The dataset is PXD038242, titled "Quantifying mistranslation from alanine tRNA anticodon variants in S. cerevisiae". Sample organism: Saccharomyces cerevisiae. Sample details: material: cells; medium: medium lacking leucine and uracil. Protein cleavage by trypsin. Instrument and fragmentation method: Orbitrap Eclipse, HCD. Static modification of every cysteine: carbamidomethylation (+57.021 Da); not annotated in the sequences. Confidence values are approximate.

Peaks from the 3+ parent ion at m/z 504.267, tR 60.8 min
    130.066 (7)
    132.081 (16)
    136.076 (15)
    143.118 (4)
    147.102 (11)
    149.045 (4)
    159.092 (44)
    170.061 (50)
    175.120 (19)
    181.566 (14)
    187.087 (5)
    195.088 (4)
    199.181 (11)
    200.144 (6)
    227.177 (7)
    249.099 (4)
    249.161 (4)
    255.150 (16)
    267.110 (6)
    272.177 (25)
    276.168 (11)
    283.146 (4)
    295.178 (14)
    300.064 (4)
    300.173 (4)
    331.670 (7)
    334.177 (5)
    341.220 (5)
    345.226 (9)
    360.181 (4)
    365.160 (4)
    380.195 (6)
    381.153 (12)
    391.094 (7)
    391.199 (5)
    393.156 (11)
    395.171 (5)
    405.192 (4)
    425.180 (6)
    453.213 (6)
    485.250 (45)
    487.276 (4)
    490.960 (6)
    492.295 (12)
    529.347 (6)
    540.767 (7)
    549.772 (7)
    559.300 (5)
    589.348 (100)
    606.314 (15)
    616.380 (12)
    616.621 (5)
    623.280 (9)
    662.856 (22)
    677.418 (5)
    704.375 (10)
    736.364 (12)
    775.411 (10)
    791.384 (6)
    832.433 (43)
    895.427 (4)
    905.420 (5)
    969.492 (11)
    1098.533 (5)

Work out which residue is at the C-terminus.
R = arginine.

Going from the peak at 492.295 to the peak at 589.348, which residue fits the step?
The distance between the peaks is 97.053, which fits the residue mass of proline (P), 97.053.

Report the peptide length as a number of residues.
12 amino acid residues.

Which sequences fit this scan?
  WLLEHGADPFK(+42.01)R (99%)

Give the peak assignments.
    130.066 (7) unknown
    132.081 (16) unknown
    136.076 (15) unknown
    143.118 (4) immonium K(ac)
    147.102 (11) unknown
    149.045 (4) unknown
    159.092 (44) immonium W
    170.061 (50) unknown
    175.120 (19) y_1
    181.566 (14) unknown
    187.087 (5) unknown
    195.088 (4) int HG
    199.181 (11) int LL-CO
    200.144 (6) unknown
    227.177 (7) int LL
    249.099 (4) int EH-H2O
    249.161 (4) unknown
    255.150 (16) unknown
    267.110 (6) int EH
    272.177 (25) a_2
    276.168 (11) unknown
    283.146 (4) unknown
    295.178 (14) y_4 2+
    300.064 (4) unknown
    300.173 (4) b_2
    331.670 (7) unknown
    334.177 (5) unknown
    341.220 (5) unknown
    345.226 (9) y_2
    360.181 (4) unknown
    365.160 (4) unknown
    380.195 (6) int LEH
    381.153 (12) int HGAD
    391.094 (7) unknown
    391.199 (5) unknown
    393.156 (11) unknown
    395.171 (5) int EHGA
    405.192 (4) unknown
    425.180 (6) unknown
    453.213 (6) unknown
    485.250 (45) y_8 2+
    487.276 (4) unknown
    490.960 (6) unknown
    492.295 (12) y_3
    529.347 (6) unknown
    540.767 (7) y_9-H2O 2+
    549.772 (7) y_9 2+
    559.300 (5) unknown
    589.348 (100) y_4
    606.314 (15) y_10 2+
    616.380 (12) unknown
    616.621 (5) unknown
    623.280 (9) unknown
    662.856 (22) y_11 2+
    677.418 (5) unknown
    704.375 (10) y_5
    736.364 (12) unknown
    775.411 (10) y_6
    791.384 (6) unknown
    832.433 (43) y_7
    895.427 (4) unknown
    905.420 (5) unknown
    969.492 (11) y_8
    1098.533 (5) y_9

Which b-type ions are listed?
b2.

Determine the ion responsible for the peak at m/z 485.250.
The peak at m/z 485.250 belongs to y_8 2+, i.e. the last 8 residues (HGADPFKR), charge 2+.